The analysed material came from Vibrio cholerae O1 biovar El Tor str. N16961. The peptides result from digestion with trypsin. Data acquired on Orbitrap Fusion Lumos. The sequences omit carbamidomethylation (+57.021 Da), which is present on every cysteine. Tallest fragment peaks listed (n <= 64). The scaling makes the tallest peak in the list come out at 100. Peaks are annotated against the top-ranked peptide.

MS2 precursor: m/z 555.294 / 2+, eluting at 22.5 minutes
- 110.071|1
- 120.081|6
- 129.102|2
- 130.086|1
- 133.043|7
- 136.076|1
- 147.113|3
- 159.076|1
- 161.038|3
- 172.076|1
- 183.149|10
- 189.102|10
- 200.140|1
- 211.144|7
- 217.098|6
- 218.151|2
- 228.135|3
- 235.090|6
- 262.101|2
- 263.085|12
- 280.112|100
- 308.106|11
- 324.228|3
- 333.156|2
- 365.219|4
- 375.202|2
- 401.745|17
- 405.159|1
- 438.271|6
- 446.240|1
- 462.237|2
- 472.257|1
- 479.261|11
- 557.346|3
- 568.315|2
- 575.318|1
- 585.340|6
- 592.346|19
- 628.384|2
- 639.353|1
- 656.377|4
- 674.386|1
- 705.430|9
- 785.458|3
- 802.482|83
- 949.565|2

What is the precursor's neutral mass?
1108.573 Da; that is (m/z − 1.00728) times 2.

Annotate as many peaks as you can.
120.08: imm. F; 129.10: y1-H2O+; 130.09: y1-NH3+; 133.04: a1+; 147.11: y1+; 183.15: internal PI-CO; 200.14: y2-H2O+; 211.14: internal PI; 218.15: y2+; 228.14: internal IN; 280.11: a2+; 308.11: b2+; 324.23: internal PII; 333.16: internal NFA; 365.22: y3+; 375.20: internal INF; 401.75: y7++; 405.16: b3+; 438.27: internal PIIN; 446.24: internal INFA; 462.24: y4-NH3+; 479.26: y4+; 575.32: y5-NH3+; 585.34: internal PIINF; 592.35: y5+; 656.38: internal PIINFA; 705.43: y6+; 785.46: y7-NH3+; 802.48: y7+

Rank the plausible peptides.
CFPIINFAK, 99%

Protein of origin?
PhaC PHA synthase (VC_2662, Q9KNR9), residues 183 to 191.